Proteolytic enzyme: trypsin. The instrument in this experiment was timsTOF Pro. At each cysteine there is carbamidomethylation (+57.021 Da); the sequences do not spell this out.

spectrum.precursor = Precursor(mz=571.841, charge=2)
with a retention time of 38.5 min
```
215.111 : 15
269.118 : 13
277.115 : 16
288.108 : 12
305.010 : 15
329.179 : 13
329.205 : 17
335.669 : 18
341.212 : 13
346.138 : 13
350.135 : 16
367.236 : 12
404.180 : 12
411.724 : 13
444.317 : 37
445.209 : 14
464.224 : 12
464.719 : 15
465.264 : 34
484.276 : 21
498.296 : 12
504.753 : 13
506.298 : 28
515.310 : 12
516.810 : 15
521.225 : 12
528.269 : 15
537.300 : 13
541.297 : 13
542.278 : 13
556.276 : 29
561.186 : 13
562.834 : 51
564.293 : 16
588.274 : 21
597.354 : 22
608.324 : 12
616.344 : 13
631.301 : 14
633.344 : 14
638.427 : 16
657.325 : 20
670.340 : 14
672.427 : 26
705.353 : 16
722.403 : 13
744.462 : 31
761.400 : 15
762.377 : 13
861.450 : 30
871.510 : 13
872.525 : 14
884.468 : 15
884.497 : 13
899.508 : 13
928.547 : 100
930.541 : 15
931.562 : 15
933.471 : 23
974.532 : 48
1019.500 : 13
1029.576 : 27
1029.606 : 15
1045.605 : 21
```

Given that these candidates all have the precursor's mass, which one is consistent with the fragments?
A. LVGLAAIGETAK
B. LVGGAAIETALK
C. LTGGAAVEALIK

Best fit: C

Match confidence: very strong
Peak identities:
329.179 → b4
444.317 → y4
506.298 → y11-H2O²⁺
515.310 → y11²⁺
562.834 → p-H2O²⁺
672.427 → y6
871.510 → y9
928.547 → y10
1029.606 → y11